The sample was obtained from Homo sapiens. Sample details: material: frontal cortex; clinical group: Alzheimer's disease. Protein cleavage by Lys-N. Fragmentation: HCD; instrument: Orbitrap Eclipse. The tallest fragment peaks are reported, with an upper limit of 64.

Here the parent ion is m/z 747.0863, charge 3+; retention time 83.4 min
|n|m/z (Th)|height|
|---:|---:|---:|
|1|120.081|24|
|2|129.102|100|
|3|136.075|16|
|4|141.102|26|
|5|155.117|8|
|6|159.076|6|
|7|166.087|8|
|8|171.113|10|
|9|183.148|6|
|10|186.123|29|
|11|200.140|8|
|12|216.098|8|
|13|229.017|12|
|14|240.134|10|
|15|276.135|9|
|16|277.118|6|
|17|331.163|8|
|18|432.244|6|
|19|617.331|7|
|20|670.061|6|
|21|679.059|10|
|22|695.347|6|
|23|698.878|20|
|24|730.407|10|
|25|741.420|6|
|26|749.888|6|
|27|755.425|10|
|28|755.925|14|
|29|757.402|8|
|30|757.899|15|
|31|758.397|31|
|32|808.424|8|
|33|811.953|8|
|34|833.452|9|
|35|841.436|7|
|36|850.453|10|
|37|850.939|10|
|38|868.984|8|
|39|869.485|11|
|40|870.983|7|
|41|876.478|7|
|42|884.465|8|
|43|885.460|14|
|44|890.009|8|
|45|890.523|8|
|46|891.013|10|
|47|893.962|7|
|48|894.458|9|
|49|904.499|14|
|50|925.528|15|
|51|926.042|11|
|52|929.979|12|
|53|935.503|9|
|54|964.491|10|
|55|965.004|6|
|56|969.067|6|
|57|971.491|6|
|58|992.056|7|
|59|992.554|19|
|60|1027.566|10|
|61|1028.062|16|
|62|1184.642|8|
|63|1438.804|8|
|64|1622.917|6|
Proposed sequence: K(cam)ALESPERPFLAILGGAKVAD [0.25]; (cam)-KALESPERPFLAILGGAKVAD [0.15]; something unlisted [0.60]
The fragments leave the site open.
Measured neutral mass: 2238.237 Da
Ion assignments (best match): 120.08 b2-H2O(2+) | 240.13 b2-NH3 | 432.24 y4 | 617.33 y7 | 698.88 b12(2+) | 730.41 y8 | 741.42 p-NH3(3+) | 755.43 b13(2+) | 755.93 b13(2+) 13C | 811.95 b14(2+) | 868.98 b16(2+) | 869.49 b16(2+) 13C | 870.98 y17(2+) | 904.50 b17(2+) | 935.50 y18(2+) | 992.06 y19(2+) | 1027.57 y20(2+) | 1028.06 y20(2+) 13C | 1622.92 b14